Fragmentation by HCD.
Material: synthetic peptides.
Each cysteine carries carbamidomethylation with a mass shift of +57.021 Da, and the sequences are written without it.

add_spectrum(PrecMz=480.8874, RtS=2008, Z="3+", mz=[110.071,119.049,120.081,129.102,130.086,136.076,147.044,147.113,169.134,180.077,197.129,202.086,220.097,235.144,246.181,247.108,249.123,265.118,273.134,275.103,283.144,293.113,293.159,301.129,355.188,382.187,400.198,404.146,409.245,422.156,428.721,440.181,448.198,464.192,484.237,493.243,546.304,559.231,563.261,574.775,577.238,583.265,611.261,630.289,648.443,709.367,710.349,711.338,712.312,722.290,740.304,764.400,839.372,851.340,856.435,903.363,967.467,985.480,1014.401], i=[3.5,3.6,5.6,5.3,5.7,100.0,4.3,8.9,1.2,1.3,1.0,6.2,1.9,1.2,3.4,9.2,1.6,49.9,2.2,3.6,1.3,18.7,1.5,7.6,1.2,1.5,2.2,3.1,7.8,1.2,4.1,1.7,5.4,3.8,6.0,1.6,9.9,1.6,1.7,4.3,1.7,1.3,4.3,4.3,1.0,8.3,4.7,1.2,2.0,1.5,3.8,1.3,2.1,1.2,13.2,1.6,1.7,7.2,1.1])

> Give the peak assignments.
110.071 (Imm-H) | 120.081 (Imm-F) | 129.102 (y1-H2O) | 130.086 (y1-NH3) | 136.076 (Imm-Y) | 147.113 (y1) | 246.181 (y2) | 265.118 (a2) | 273.134 (internal-YH-CO) | 275.103 (b2-H2O) | 293.113 (b2) | 301.129 (internal-YH) | 355.188 (y5^2+) | 400.198 (internal-HYV) | 404.146 (internal-EYE-H2O) | 409.245 (y3) | 422.156 (internal-EYE) | 428.721 (y6^2+) | 440.181 (internal-YEF) | 448.198 (internal-FYH) | 464.192 (internal-YHY) | 484.237 (y7-H2O^2+) | 493.243 (y7^2+) | 546.304 (y4) | 563.261 (internal-YHYV) | 574.775 (y8^2+) | 577.238 (internal-EFYH) | 611.261 (internal-FYHY) | 630.289 (y9-H2O^2+) | 709.367 (y5) | 856.435 (y6) | 967.467 (y7-H2O) | 985.480 (y7) | 1014.401 (b7-H2O)

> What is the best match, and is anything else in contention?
{"YEYEFYHYVK": 0.99}

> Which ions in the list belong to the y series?
y1, y2, y3, y4, y5, y6, y7 and y8.